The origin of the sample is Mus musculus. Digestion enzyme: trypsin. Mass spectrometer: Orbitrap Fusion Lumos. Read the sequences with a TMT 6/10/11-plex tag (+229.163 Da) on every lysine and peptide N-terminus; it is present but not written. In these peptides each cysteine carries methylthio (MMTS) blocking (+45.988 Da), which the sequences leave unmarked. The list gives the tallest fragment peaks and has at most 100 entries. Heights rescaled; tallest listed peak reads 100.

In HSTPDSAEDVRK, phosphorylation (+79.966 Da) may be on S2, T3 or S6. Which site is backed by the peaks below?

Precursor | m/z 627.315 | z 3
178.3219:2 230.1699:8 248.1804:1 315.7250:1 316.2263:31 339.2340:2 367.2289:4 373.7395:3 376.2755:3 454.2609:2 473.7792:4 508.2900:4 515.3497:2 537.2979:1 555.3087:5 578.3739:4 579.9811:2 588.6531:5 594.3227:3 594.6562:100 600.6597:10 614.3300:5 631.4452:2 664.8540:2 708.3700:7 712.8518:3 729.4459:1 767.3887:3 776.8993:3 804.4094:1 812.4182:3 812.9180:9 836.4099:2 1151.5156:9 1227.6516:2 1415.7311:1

Site assignment: S6 (HSTPDS(ph)AEDVRK). A fit to b3 at 555.3087 and b5 at 767.3887 is obtained with S6 and not with T3. Take b2 at 454.2609, b3 at 555.3087 and b5 at 767.3887: this evidence fits S6 and not S2.

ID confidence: very strong
Peak assignments:
mz,ion
230.1699,intact tag
316.2263,y3(2+)
339.2340,a1
367.2289,b1
373.7395,y4(2+)
376.2755,y1
454.2609,b2
473.7792,y6(2+)
508.2900,y7-98(2+)
515.3497,y2-17
537.2979,b3-18
555.3087,b3
594.6562,precursor-98(3+)
614.3300,y9-98(2+)
631.4452,y3
664.8540,y10-98(2+)
708.3700,y11-98(2+)
729.4459,y4-17
767.3887,b5
836.4099,b6-98
1151.5156,b9-98
1227.6516,y9-98
1415.7311,y11-98